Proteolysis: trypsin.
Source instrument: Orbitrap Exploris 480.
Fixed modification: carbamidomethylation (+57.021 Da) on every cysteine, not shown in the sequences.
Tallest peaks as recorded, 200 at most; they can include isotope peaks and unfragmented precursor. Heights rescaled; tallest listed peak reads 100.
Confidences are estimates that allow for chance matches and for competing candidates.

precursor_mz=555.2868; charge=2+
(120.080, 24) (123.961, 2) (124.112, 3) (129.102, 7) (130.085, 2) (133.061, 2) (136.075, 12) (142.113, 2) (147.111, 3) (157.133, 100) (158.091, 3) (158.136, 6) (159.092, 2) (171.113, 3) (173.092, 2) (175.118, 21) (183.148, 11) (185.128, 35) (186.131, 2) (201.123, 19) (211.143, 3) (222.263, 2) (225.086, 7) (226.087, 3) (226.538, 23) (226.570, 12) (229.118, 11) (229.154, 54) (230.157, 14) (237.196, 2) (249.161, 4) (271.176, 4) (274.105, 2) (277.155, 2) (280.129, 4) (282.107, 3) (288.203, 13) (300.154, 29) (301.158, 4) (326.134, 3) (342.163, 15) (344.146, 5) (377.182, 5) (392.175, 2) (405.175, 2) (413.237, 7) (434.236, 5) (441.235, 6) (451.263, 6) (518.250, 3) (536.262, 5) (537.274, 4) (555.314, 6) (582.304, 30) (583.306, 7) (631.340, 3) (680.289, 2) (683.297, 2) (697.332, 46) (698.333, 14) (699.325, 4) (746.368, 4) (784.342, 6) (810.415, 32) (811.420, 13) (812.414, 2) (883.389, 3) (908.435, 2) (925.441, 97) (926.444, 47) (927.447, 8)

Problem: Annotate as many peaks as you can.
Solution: 157.133 is a2; 925.441 is y7; 926.444 is y7 isotope; 697.332 is y5; 185.128 is b2; 810.415 is y6; 582.304 is y4; 300.154 is b3; 175.118 is y1; 201.123 is internal LD-CO; 698.333 is y5 isotope; 288.203 is y2; 811.420 is y6 isotope; 136.075 is imm(Y); 229.118 is internal LD; 927.447 is y7 2nd isotope; 583.306 is y4 isotope; 413.237 is b4; 451.263 is y3; 158.136 is a2 isotope; 344.146 is internal DID; 434.236 is y3-NH3; 271.176 is y2-NH3; 301.158 is b3 isotope; 249.161 is internal YL-CO; 158.091 is y1-NH3; 186.131 is b2 isotope; 277.155 is internal YL

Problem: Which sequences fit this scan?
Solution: ALDIDMYLR
How sure: 99%
Alternatives: none

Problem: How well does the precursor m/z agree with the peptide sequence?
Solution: The error is +0.3 ppm relative to the theoretical m/z of 555.2866.

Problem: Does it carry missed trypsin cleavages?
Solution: No site was missed.

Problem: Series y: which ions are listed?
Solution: y1, y2, y3, y4, y5, y6 and y7.

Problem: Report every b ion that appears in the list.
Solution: b2, b3 and b4.